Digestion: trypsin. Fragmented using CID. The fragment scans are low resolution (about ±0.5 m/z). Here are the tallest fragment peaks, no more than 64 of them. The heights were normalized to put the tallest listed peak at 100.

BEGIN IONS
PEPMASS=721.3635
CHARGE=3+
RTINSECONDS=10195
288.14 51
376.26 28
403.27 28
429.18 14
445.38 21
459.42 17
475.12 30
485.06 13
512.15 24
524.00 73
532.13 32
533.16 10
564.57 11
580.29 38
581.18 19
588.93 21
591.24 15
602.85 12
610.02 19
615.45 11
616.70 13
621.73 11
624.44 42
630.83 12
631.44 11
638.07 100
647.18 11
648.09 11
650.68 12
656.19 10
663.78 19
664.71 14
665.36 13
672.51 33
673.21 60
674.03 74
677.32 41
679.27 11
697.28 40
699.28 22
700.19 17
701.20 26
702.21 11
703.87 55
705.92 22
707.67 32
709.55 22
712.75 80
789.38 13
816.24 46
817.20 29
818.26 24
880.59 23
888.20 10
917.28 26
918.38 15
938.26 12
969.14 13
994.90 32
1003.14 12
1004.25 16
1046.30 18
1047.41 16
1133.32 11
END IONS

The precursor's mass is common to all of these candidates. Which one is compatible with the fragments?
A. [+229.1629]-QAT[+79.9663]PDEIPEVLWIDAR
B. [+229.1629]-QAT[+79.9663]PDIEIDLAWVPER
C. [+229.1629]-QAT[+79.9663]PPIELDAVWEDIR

C ([+229.1629]-QAT[+79.9663]PPIELDAVWEDIR). In terms of matched b and y ions, the counts are 3 for A, 3 for B and 11 for C.

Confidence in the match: 99%
What each peak is: y2 = 288.14, y3 = 403.27, y4 = 532.13, y7 = 888.20, b2 = 429.18, b3 = 610.02, b6 = 917.28, b7 = 1046.30, b8^2 = 580.29, b9^2 = 638.07, b10^2 = 673.21, b12^2 = 816.24, b13^2 = 880.59, b15^2 = 994.90, y5-NH3 = 701.20, b3-H3PO4 = 512.15, b9-H3PO4^2 = 588.93, b10-H3PO4^2 = 624.44, y4 13C = 533.16, y5-NH3 13C = 702.21, b6 13C = 918.38, b7 13C = 1047.41